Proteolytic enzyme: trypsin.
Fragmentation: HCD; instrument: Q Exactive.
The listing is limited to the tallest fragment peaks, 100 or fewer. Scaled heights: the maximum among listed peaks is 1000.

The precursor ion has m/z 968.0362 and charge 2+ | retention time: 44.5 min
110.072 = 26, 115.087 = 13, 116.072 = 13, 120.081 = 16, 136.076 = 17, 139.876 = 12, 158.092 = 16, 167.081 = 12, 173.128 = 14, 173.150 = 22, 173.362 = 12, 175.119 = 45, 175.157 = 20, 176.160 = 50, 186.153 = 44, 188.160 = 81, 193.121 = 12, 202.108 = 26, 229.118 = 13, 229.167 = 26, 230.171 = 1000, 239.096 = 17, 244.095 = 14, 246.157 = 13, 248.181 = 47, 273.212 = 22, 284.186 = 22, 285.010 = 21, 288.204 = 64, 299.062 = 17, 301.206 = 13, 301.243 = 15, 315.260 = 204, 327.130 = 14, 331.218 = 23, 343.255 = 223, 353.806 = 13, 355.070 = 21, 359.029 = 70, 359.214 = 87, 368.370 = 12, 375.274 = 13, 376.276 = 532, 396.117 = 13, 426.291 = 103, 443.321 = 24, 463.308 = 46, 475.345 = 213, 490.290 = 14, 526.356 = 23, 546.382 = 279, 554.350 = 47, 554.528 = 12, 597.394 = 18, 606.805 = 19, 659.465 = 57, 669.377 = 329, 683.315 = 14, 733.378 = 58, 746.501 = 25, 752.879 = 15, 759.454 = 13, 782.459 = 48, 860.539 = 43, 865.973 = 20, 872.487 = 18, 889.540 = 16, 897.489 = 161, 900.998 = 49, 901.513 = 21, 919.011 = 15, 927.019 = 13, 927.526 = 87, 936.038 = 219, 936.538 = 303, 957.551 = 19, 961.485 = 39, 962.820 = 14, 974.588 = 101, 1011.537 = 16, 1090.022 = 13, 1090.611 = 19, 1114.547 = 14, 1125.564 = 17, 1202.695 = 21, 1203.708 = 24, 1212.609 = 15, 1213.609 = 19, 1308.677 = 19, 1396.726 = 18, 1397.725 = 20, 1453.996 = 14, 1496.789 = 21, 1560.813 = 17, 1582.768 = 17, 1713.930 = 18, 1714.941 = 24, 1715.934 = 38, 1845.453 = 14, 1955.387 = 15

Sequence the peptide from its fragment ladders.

With a charge of 2+, the precursor at m/z 968.0362 amounts to 1934.058 Da as a neutral molecule.

Take water plus a proton (19.018) as the start and read the y series from the C-terminus:
y1 376.276: +357.258 = K(+229.16)
y2 475.345: +99.069 = V
y3 546.382: +71.037 = A
y4 659.465: +113.083 = L/I
y5 746.501: +87.036 = S
y6 860.539: +114.038 = N
y7 974.588: +114.049 = N
y9 1202.695: +228.107 = tentatively D + L/I, or E + V, or M + P, order unknown
Whole peptide (MH+) minus the last y ion: 732.37 = a gap, not read here

In the b series, reading runs from the N-terminus and begins at a proton (1.007):
b1 343.255: +342.248 = L/I with the terminal +229.16
b2 490.290: +147.035 = M(+15.99)
b4 733.378: +243.088 = tentatively D + Q, or E + N, or G + W, order unknown
b6 961.485: +228.107 = tentatively D + L/I, or E + V, or M + P, order unknown

So far the sequence reads [TMT6plex]-LM[Oxidation]{243.088}{228.107}NNSLAVK[TMT6plex], with masses in place of the unread parts. L is written for L/I.

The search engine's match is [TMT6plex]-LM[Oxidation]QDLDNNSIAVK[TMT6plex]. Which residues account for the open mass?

QD accounts for the 243.088 gap (calc. 243.086).
LD accounts for the 228.107 gap (calc. 228.111).
Peptide mass: 1934.055 Da (calculated).

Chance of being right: 99%
What each peak is:
* 376.276 = y1
* 475.345 = y2
* 546.382 = y3
* 659.465 = y4
* 746.501 = y5
* 860.539 = y6
* 974.588 = y7
* 1202.695 = y9
* 343.255 = b1
* 490.290 = b2
* 733.378 = b4
* 961.485 = b6
* 957.551 = y7-NH3
* 426.291 = b2-CH4SO
* 554.350 = b3-CH4SO
* 669.377 = b4-CH4SO
* 782.459 = b5-CH4SO
* 897.489 = b6-CH4SO
* 1011.537 = b7-CH4SO
* 1212.609 = b9-CH4SO
* 1396.726 = b11-CH4SO
* 315.260 = a1
* 936.038 = precursor-CH4SO++
* 230.171 = cleaved tag
* 936.538 = precursor-CH4SO++ iso1
* 1203.708 = y9 iso1
* 1213.609 = b9-CH4SO iso1
* 1397.725 = b11-CH4SO iso1